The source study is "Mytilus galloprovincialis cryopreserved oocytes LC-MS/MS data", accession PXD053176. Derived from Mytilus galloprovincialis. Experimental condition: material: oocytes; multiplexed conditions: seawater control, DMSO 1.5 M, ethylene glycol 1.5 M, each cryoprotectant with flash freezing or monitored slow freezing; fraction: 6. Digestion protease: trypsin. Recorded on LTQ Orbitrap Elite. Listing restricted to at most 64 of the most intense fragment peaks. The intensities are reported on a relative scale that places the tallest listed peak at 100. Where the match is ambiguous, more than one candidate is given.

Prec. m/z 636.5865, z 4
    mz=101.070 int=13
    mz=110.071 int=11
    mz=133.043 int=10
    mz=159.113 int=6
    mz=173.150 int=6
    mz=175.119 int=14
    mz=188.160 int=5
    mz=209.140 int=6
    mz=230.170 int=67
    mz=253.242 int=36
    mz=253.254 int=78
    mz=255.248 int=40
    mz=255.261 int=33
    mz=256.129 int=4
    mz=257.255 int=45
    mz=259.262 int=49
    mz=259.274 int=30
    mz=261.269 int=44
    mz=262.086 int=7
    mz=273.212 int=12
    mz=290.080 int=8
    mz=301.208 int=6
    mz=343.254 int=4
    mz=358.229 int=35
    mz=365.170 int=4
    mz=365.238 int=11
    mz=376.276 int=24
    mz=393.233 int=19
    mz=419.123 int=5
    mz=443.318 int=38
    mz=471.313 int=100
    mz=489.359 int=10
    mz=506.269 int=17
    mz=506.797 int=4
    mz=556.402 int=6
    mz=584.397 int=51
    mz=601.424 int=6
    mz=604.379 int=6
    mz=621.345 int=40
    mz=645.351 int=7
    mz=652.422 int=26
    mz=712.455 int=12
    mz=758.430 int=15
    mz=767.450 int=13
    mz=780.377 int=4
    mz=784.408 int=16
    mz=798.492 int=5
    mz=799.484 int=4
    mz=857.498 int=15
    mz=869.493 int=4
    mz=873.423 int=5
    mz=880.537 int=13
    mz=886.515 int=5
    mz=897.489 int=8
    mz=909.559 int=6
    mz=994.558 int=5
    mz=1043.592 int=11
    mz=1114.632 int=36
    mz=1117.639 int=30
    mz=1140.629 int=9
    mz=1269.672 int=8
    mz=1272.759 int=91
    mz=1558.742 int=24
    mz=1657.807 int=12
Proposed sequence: [+229.1629]-AGILQSSVC[+57.0215]EEEHVLRPFSR
Certainty: 99%
Mods: a TMT 6/10/11-plex tag on the N-terminus and carbamidomethylation on C9
Monoisotopic mass: 2542.3165 Da
Error: +0.2 ppm
Matched intensity: 39%
Cleavages seen: 12 of 19
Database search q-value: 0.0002
From protein: Vitellogenin domain-containing protein (MGAL_10B076141, A0A8B6HLJ4)
Protein positions: 240-259
Protein's organism: Mytilus galloprovincialis
Neutral mass: 2542.317 Da
Peak annotations:
101.07,immonium Q
110.07,immonium H
133.04,immonium C(cam)
175.12,y1
230.17,tag ion
273.21,a1
301.21,b1
358.23,b2
419.12,int(C[+57.0215]EE)
443.32,a3
471.31,b3
506.27,y4
556.40,a4
584.40,b4
645.35,y5-NH3
712.46,b5
758.43,y6-NH3
799.48,b6
857.50,y7-NH3
869.49,b7-NH3
886.52,b7
994.56,y8-NH3
1140.63,y9
1269.67,y10
1558.74,y12
1657.81,y13